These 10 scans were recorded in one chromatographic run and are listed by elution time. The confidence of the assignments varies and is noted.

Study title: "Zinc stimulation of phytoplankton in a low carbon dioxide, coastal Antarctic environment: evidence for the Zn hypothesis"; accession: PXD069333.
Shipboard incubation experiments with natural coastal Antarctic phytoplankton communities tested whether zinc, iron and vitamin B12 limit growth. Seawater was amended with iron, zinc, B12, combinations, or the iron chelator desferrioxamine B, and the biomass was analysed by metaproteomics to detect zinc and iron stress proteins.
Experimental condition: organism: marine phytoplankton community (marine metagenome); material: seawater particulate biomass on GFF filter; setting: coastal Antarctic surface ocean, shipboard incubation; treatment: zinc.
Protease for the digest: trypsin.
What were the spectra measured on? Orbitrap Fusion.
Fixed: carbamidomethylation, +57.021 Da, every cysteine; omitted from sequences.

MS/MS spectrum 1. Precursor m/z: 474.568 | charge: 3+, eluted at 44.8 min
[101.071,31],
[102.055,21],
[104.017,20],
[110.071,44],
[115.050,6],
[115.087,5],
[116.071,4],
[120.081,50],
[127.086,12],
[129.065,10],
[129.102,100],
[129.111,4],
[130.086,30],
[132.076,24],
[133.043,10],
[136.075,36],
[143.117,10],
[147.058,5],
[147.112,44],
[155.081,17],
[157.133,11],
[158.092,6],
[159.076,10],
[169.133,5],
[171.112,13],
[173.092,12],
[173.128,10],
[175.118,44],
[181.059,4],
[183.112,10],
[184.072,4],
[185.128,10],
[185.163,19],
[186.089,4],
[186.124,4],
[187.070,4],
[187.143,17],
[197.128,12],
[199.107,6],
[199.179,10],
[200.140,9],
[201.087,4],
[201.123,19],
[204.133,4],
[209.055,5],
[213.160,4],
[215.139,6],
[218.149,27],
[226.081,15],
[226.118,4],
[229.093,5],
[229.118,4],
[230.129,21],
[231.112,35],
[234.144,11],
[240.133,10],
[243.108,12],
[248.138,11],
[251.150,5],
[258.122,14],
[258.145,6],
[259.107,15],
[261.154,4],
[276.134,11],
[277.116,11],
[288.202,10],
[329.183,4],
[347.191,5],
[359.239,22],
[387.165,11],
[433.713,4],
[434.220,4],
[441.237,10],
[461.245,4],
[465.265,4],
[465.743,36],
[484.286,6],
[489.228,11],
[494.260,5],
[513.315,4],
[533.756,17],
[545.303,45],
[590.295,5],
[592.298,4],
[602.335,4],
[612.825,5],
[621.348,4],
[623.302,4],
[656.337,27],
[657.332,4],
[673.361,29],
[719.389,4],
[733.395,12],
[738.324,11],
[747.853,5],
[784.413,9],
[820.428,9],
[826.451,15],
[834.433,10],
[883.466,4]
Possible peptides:
#1 NQLAEKDEFEAK, firm
Formula: C61H96N16O23 | Bond coverage: 9 of 11 | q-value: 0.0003 | Stretches of unproven order: N1-Q2, A4-E5
What each peak is: {"101.071": "imm Q", "102.055": "imm E", "120.081": "imm F", "129.102": "y1-H2O", "130.086": "y1-NH3", "147.112": "y1", "200.140": "y2-H2O", "201.123": "y2-NH3", "218.149": "y2", "226.081": "b2-NH3", "243.108": "b2", "329.183": "y3-H2O", "347.191": "y3", "433.713": "y7++", "489.228": "y8-H2O++", "494.260": "y4", "533.756": "y9++", "590.295": "y10++", "623.302": "y5", "738.324": "y6"}

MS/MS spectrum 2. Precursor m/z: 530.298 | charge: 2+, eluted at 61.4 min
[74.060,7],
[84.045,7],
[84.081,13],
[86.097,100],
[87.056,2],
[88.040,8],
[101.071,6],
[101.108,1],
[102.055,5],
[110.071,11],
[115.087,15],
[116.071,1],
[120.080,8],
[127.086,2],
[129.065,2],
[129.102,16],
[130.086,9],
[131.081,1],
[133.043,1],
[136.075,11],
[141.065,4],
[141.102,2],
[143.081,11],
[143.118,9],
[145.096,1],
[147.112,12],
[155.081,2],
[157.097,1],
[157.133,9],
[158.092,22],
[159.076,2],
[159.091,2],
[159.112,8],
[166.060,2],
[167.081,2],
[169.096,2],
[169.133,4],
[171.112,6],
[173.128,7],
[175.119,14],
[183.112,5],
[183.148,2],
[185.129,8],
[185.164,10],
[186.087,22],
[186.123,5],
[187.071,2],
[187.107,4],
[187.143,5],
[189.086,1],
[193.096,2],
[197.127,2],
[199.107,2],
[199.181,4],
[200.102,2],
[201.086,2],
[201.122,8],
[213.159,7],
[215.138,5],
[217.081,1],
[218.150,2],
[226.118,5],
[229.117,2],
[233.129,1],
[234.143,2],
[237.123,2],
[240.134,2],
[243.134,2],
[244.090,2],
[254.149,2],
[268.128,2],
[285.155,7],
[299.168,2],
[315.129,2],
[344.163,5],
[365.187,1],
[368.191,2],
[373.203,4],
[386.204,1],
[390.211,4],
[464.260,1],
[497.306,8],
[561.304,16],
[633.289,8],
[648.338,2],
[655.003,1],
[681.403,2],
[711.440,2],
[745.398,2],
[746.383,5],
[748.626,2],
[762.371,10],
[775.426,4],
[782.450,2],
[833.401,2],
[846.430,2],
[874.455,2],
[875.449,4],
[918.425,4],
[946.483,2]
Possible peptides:
#1 NAVTIPVM(+15.99)AK, firm
Formula: C46H82N12O14S | Bond coverage: 8 of 9 | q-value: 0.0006 | Stretches of unproven order: N1-A2
What each peak is: {"74.060": "imm T", "84.081": "imm K-NH3", "86.097": "imm L/I", "87.056": "a1", "101.108": "imm K", "129.102": "y1-H2O", "130.086": "y1-NH3", "147.112": "y1", "158.092": "a2", "186.087": "b2", "201.122": "y2-NH3", "218.150": "y2", "268.128": "b3-NH3", "285.155": "b3", "344.163": "internal PVM(+15.99)", "365.187": "y3", "368.191": "b4-H2O", "386.204": "b4", "464.260": "y4", "497.306": "y5-CH4SO", "561.304": "y5", "711.440": "y7-CH4SO", "775.426": "y7"}

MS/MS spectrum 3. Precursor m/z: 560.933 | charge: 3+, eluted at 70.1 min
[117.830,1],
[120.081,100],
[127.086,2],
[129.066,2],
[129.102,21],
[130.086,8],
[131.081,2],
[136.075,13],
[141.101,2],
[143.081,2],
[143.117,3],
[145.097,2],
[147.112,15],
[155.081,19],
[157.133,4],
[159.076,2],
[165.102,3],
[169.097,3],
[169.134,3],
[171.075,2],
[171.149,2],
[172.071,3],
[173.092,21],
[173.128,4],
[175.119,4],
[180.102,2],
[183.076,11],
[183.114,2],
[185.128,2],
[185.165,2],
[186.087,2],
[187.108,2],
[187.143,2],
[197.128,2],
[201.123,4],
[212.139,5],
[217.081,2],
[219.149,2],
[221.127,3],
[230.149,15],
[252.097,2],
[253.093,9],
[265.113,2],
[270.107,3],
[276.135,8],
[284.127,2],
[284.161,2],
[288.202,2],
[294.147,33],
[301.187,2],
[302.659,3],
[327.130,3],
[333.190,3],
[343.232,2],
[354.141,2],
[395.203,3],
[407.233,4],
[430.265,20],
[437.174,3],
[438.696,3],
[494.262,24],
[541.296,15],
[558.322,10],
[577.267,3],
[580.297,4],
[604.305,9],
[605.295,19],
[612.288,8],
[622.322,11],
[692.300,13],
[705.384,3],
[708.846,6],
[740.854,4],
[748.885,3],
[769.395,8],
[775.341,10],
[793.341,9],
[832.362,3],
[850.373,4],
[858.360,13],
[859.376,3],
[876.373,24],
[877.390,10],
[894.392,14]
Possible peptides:
#1 EASGIHDTTFQSIM(+15.99)K, firm
Formula: C71H113N19O26S | Bond coverage: 8 of 14 | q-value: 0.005 | Stretches of unproven order: E1-A2, S3-I5, H6-T9
What each peak is: {"120.081": "imm F", "129.102": "y1-H2O", "130.086": "y1-NH3", "131.081": "internal AS-CO", "147.112": "y1", "159.076": "internal AS", "173.092": "a2", "173.128": "internal SI-CO", "183.076": "b2-H2O", "183.114": "internal SI-H2O", "201.123": "internal SI", "217.081": "internal DT", "230.149": "y2-CH4SO", "253.093": "internal HD", "270.107": "b3-H2O", "276.135": "y2-H2O", "294.147": "y2", "302.659": "y5-H2O++", "327.130": "b4-H2O", "343.232": "y3-CH4SO", "354.141": "internal HDT", "395.203": "internal SGIH", "407.233": "y3", "430.265": "y4-CH4SO", "494.262": "y4", "558.322": "y5-CH4SO", "577.267": "b6-H2O", "604.305": "y5-H2O", "605.295": "y5-NH3", "612.288": "y10++", "622.322": "y5", "692.300": "b7-H2O", "740.854": "y13++", "769.395": "y6", "793.341": "b8-H2O", "894.392": "b9-H2O"}

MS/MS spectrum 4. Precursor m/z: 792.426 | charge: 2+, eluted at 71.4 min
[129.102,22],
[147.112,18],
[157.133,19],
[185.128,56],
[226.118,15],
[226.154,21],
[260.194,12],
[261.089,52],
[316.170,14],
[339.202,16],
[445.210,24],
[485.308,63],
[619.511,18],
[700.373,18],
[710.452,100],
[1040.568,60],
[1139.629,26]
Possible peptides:
#1 ALMEVSQDPKPQIK, firm
Formula: C69H118N18O22S | Bond coverage: 8 of 13 | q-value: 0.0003 | Stretches of unproven order: A1-L2, S6-D8, P9-K10, P11-Q12
What each peak is: {"129.102": "y1-H2O", "147.112": "y1", "157.133": "a2", "185.128": "b2", "226.118": "internal PQ", "226.154": "internal PK", "260.194": "y2", "261.089": "internal ME", "316.170": "b3", "339.202": "internal PQI", "445.210": "b4", "485.308": "y4", "700.373": "y12++", "710.452": "y6", "1040.568": "y9", "1139.629": "y10"}

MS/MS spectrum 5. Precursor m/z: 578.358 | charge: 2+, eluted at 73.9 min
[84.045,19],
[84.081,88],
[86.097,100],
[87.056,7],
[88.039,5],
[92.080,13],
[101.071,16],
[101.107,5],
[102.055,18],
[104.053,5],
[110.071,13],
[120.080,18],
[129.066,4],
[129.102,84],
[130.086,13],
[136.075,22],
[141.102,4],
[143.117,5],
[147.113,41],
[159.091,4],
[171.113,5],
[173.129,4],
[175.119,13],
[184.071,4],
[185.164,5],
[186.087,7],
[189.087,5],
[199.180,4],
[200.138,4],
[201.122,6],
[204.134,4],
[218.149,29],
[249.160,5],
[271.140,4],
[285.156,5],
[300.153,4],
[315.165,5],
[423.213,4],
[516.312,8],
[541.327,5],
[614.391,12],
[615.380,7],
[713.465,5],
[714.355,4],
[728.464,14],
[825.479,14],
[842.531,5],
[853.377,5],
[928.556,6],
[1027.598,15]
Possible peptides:
#1 KGELLVGQIAK, firm
Formula: C52H94N14O15 | Bond coverage: 7 of 10 | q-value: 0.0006 | Stretches of unproven order: K1-E3, G7-Q8
What each peak is: {"84.045": "imm E-H2O", "84.081": "imm K-NH3", "86.097": "imm L/I", "101.071": "imm Q", "101.107": "a1", "102.055": "imm E", "129.102": "y1-H2O", "130.086": "y1-NH3", "147.113": "y1", "200.138": "y2-H2O", "201.122": "y2-NH3", "218.149": "y2", "285.156": "internal VGQ", "300.153": "internal GEL", "315.165": "b3", "516.312": "y5", "541.327": "b5", "615.380": "y6", "728.464": "y7", "825.479": "b8"}

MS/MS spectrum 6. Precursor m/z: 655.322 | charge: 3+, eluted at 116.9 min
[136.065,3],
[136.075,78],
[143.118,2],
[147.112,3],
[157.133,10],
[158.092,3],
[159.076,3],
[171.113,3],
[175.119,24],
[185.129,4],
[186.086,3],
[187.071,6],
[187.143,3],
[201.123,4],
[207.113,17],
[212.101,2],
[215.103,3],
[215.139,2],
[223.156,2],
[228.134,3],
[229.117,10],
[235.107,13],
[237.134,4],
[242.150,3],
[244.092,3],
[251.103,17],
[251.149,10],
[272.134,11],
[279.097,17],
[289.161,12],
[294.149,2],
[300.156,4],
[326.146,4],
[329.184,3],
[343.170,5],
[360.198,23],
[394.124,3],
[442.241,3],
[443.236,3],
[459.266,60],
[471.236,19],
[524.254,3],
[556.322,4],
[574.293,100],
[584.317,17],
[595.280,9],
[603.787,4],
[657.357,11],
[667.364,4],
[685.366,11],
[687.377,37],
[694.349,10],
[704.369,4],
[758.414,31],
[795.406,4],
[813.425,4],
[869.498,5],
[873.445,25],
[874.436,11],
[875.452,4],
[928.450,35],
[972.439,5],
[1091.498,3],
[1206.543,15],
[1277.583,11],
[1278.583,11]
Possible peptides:
#1 RTGLSTEQM(+15.99)ADAINDGLR, good
#2 RTGLSTEQM(+15.99)ADAIDNGLR, speculative
Formula: C78H134N26O31S | Bond coverage: 7 of 17 | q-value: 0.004 | Stretches of unproven order: R1-G3, L4-Q8, M9-A10, N14-L17
What each peak is under the best match: {"158.092": "b3++", "175.119": "y1", "300.156": "b6-NH3++", "442.241": "y4-H2O", "574.293": "y5", "687.377": "y6", "758.414": "y7", "873.445": "b8", "1091.498": "b10", "1206.543": "b11", "1277.583": "b12", "1278.583": "b12 M+1"}

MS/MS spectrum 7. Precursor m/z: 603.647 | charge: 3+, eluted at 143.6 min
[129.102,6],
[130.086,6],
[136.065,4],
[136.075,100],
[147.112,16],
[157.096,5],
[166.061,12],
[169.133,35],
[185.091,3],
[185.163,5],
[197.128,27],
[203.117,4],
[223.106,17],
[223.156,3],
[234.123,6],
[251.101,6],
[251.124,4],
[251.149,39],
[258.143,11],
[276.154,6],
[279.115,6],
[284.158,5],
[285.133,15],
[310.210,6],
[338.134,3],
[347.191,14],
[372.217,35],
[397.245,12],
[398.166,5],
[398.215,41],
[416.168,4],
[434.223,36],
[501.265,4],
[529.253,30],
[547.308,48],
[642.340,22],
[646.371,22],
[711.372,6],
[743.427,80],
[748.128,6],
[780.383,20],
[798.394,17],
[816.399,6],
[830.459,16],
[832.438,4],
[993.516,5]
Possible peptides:
#1 IHFMLSSYSPVISAEK, firm
Formula: C83H129N19O24S | Bond coverage: 13 of 15 | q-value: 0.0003 | Stretches of unproven order: I1-H2
What each peak is: {"129.102": "y1-H2O", "130.086": "y1-NH3", "136.075": "imm Y", "147.112": "y1", "157.096": "internal SP-CO", "169.133": "internal PV-CO", "185.091": "internal SP", "197.128": "internal PV", "223.106": "internal SY-CO", "223.156": "a2", "251.101": "internal SY", "251.149": "b2", "258.143": "y2-H2O", "276.154": "y2", "279.115": "internal FM", "284.158": "internal SPV", "285.133": "internal HF", "310.210": "internal PVI", "338.134": "internal SSY", "347.191": "y3", "372.217": "y7++", "397.245": "internal SPVI", "398.215": "b3", "434.223": "y4", "501.265": "a4", "529.253": "b4", "547.308": "y5", "642.340": "b5", "646.371": "y6", "743.427": "y7", "798.394": "b7-H2O", "816.399": "b7", "830.459": "y8", "993.516": "y9"}

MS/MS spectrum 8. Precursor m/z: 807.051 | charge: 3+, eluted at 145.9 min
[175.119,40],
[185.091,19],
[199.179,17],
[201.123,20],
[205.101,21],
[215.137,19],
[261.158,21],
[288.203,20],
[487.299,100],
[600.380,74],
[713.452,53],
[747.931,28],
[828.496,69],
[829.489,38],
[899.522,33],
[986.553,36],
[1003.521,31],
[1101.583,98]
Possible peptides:
#1 TMPM(+15.99)HIADNAGYDSADLIAQLR, tentative
#2 TM(+15.99)PMHIADNAGYDSADLIAQLR, speculative
What each peak is under the best match: {"175.119": "y1", "205.101": "a2", "288.203": "y2", "487.299": "y4", "600.380": "y5", "828.496": "y7", "899.522": "y8", "986.553": "y9", "1101.583": "y10"}

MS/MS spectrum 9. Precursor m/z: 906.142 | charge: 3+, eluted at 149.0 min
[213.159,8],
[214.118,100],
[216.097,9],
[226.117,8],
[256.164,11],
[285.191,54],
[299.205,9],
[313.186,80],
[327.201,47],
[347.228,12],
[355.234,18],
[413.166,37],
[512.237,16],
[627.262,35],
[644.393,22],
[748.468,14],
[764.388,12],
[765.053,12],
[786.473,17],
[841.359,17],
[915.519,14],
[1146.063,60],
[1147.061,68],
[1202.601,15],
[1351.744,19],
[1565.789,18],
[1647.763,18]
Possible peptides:
#1 AAAVLPGEEVDVDVADLHEAAPTVTVK, good
Formula: C119H194N30O42 | Bond coverage: 9 of 26 | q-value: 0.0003 | Stretches of unproven order: P6-V12, D13-V14, A15-H18, P22-V24, T25-K27
What each peak is: {"213.159": "internal VL", "214.118": "b3", "285.191": "a4", "313.186": "b4", "347.228": "y3", "355.234": "internal AAVL", "413.166": "internal PGEE", "627.262": "internal PGEEVD", "644.393": "y6", "786.473": "y8", "915.519": "y9", "1146.063": "y22++", "1202.601": "y23++", "1351.744": "y13", "1565.789": "y15"}

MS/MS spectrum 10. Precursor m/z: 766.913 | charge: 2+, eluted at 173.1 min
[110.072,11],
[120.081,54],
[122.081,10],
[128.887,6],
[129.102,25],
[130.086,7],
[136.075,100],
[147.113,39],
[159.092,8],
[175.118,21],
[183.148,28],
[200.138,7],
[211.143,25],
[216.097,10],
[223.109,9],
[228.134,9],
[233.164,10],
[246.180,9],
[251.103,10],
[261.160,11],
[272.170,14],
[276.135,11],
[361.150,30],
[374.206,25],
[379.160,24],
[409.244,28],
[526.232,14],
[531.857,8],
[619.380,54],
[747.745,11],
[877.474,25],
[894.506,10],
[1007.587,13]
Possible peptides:
#1 YSQFIQFPIYVK, firm
Formula: C77H109N15O18 | Bond coverage: 8 of 11 | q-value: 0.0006 | Stretches of unproven order: Y1-S2, Q6-F7, P8-I9
What each peak is: {"120.081": "imm F", "129.102": "y1-H2O", "130.086": "y1-NH3", "136.075": "imm Y", "147.113": "y1", "183.148": "internal PI-CO", "211.143": "internal PI", "216.097": "internal SQ", "223.109": "a2", "233.164": "internal FI-CO", "246.180": "y2", "251.103": "b2", "261.160": "internal FI", "276.135": "internal QF", "361.150": "b3-H2O", "374.206": "internal PIY", "379.160": "b3", "409.244": "y3", "526.232": "b4", "619.380": "y5", "877.474": "y7-NH3", "894.506": "y7", "1007.587": "y8"}